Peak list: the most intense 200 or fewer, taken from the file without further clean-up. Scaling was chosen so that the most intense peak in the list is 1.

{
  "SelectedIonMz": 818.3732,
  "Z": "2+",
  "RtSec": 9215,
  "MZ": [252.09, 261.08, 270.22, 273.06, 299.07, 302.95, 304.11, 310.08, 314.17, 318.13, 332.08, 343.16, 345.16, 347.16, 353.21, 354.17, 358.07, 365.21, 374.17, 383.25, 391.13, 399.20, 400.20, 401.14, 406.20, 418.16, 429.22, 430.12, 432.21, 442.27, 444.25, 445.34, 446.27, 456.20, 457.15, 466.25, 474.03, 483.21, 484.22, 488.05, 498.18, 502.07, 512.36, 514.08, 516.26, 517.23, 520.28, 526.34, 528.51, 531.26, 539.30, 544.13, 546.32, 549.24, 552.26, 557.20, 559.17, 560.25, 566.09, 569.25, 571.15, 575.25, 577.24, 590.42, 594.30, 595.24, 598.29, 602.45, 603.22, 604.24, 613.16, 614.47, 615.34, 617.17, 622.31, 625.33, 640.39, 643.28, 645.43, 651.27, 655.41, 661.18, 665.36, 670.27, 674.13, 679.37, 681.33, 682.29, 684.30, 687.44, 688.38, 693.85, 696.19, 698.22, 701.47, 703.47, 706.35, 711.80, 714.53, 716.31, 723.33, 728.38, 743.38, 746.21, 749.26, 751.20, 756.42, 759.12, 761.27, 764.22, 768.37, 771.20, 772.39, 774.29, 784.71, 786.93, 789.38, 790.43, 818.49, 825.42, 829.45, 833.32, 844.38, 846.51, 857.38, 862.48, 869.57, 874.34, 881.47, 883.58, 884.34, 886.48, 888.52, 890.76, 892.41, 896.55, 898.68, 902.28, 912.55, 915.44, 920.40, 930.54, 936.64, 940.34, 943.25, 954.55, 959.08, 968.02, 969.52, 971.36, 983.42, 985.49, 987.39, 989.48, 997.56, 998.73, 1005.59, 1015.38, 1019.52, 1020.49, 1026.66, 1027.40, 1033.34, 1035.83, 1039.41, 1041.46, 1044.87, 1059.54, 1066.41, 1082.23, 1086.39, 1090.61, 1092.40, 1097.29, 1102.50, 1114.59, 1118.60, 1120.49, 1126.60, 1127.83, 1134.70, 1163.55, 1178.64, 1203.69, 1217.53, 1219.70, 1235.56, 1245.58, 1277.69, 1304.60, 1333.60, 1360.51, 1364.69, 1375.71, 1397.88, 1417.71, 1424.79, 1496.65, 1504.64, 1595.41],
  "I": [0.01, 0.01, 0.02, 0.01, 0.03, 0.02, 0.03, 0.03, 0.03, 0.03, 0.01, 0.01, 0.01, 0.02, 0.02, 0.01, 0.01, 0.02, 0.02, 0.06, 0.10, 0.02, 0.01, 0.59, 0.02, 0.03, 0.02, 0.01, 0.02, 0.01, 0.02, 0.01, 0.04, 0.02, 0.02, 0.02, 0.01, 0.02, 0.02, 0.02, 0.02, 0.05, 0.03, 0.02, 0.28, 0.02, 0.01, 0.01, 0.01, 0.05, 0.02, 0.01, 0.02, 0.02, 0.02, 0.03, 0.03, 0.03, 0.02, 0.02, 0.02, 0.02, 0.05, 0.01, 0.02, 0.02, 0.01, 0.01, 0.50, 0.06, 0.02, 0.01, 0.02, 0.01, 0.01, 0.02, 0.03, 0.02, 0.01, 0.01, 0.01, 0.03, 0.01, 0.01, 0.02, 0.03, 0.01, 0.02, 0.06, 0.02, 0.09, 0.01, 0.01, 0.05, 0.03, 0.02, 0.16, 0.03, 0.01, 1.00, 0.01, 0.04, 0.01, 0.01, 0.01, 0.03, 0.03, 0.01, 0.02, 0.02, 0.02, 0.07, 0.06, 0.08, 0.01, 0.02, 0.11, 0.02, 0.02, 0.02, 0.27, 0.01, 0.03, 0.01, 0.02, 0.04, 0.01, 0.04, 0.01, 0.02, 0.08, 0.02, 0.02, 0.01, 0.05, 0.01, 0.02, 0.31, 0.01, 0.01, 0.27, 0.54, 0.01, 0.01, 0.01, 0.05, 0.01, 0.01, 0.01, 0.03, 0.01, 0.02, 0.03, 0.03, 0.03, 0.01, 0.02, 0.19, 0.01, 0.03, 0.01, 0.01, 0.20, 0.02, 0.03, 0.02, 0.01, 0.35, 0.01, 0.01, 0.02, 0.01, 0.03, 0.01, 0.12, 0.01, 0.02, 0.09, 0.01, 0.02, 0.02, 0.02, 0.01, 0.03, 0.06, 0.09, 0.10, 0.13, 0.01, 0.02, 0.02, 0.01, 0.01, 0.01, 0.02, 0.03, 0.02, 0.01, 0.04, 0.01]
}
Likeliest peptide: MSGDWETILSDPER (prob. 99%)
Formula: C69H106N18O26S
Theoretical neutral mass: 1634.7246 Da
Mass error: +4.4 ppm
Explained intensity: 60%
Measured neutral mass: 1634.732 Da
Annotation: y2+ (304.11), y3-H2O+ (383.25), b4+ (391.13), y3+ (401.14), y4+ (516.26), y4+ isotope (517.23), a5+ (549.24), b5-H2O+ (559.17), b5+ (577.24), y5+ (603.22), y5+ isotope (604.24), b6-H2O+ (688.38), b6+ (706.35), y6+ (716.31), b7-H2O+ (789.38), b7-H2O+ isotope (790.43), y7+ (829.45), a8+ (892.41), b8+ (920.40), y8+ (930.54), b9-H2O+ (1015.38), b9+ (1033.34), y9-H2O+ (1041.46), y9+ (1059.54), b10-H2O+ (1102.50), b10+ (1120.49), b11-H2O+ (1217.53), b11+ (1235.56), y10+ (1245.58), y12+ (1417.71), y13+ (1504.64)

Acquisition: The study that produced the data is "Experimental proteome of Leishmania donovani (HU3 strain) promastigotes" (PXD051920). The sample was taken from Leishmania donovani. Proteolytic enzyme: trypsin. The peptides were measured on LTQ Orbitrap Velos. The fragment scans are low resolution (about ±0.5 m/z).